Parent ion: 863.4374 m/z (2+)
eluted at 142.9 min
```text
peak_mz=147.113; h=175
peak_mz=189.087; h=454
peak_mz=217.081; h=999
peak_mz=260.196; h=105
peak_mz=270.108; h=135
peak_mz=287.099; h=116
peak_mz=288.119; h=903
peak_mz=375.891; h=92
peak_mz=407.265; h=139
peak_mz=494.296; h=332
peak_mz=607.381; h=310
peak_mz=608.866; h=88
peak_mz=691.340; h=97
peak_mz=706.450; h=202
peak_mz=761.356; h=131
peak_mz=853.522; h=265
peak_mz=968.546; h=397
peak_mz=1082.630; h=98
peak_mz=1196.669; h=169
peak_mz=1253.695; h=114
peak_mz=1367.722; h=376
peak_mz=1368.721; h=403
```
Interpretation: SEAANGN(+0.98)LDFVLSFLK 50% or SEAAN(+0.98)GNLDFVLSFLK 45%
Taxon: Homo sapiens
Fragment matches, assuming the first: y(1) at 147.113; y(2) at 260.196; y(3) at 407.265; y(4) at 494.296; y(5) at 607.381; y(6) at 706.450; y(7) at 853.522; y(8) at 968.546; y(10) at 1196.669; y(11) at 1253.695; y(12) at 1367.722; b(2) at 217.081; b(3) at 288.119; b(3)-18 at 270.108; a(2) at 189.087; internal NGN(+0.98) at 287.099; y(12) isotope at 1368.721

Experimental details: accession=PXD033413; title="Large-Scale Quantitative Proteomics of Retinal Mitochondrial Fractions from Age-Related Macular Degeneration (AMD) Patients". The sample is from Homo sapiens. The sample: material: retinal pigment epithelium, organelle-enriched fraction; clinical group: early AMD (Minnesota Grading System stage 2). Proteins were subjected to digestion with trypsin. Measurements were performed with Orbitrap Fusion Lumos as the instrument.